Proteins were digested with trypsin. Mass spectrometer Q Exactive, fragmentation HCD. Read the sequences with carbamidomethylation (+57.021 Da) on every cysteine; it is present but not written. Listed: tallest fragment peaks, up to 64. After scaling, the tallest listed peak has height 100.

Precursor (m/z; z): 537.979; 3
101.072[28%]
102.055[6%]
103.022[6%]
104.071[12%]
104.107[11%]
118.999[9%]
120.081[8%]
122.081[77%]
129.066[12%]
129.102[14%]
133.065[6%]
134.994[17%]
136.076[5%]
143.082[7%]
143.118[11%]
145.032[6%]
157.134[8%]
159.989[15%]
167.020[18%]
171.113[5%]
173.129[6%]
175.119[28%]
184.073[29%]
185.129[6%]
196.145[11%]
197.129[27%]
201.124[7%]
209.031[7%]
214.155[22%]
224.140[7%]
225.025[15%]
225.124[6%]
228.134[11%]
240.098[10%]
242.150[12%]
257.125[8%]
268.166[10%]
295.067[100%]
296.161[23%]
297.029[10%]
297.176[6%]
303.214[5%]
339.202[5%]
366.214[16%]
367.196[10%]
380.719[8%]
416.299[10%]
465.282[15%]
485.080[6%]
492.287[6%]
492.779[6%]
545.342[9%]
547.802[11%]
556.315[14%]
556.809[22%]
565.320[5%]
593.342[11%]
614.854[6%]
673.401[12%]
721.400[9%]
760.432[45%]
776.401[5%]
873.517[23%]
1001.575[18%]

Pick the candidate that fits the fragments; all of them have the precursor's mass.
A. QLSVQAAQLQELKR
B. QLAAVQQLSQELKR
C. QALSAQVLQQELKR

The answer is B, QLAAVQQLSQELKR. Match counts for b and y ions: 7 for A, 12 for B and 5 for C.

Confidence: 0.99
Peaks accounted for: a1 = 101.072 | immonium E = 102.055 | AA internal = 143.082 | AV-CO internal = 143.118 | LA-CO internal = 157.134 | AV internal = 171.113 | LS-CO internal = 173.129 | y1 = 175.119 | LA internal = 185.129 | LS internal = 201.124 | a2 = 214.155 | b2-H2O = 224.140 | b2-NH3 = 225.124 | VQ internal = 228.134 | b2 = 242.150 | QQ internal = 257.125 | b3-NH3 = 296.161 | y2 = 303.214 | b4-H2O = 366.214 | b4-NH3 = 367.196 | y6++ = 380.719 | y3 = 416.299 | b5-H2O = 465.282 | y8-H2O++ = 492.287 | y8-NH3++ = 492.779 | y4 = 545.342 | y9-H2O++ = 556.315 | y9-NH3++ = 556.809 | y9++ = 565.320 | b6-H2O = 593.342 | y10++ = 614.854 | y5 = 673.401 | b7-H2O = 721.400 | y6 = 760.432 | y7 = 873.517 | y8 = 1001.575